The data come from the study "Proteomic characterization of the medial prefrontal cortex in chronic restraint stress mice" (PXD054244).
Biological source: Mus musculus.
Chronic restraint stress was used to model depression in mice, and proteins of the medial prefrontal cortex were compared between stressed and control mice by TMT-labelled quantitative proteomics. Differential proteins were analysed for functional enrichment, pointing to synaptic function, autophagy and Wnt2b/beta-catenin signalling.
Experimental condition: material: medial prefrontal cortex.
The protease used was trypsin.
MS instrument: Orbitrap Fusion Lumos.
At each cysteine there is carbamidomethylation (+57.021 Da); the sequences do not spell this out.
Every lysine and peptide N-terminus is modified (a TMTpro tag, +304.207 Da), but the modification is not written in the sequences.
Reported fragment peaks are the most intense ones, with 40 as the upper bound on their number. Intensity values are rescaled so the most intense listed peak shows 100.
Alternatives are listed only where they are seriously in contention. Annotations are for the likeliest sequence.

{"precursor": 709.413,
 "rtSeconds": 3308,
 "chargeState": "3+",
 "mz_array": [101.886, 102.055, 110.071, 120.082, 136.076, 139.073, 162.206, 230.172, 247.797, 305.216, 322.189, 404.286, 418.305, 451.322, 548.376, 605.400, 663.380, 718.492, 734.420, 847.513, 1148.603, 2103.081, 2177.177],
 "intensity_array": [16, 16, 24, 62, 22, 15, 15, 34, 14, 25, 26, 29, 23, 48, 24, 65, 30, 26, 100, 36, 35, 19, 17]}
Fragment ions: {"451.322": "y1 +K", "548.376": "y2 +P", "605.400": "y3 +G", "718.492": "y4 +I", "404.286": "b1 +V", "663.380": "b4 +MAG", "734.420": "b5 +A", "847.513": "b6 +L", "1148.603": "b9 +EGD", "102.055": "immonium E", "120.082": "immonium F", "305.216": "tag ion"}
Putative IDs:
  VMAGALEGDLFIGPK 50%
  VMAGALEGDIFIGPK 50%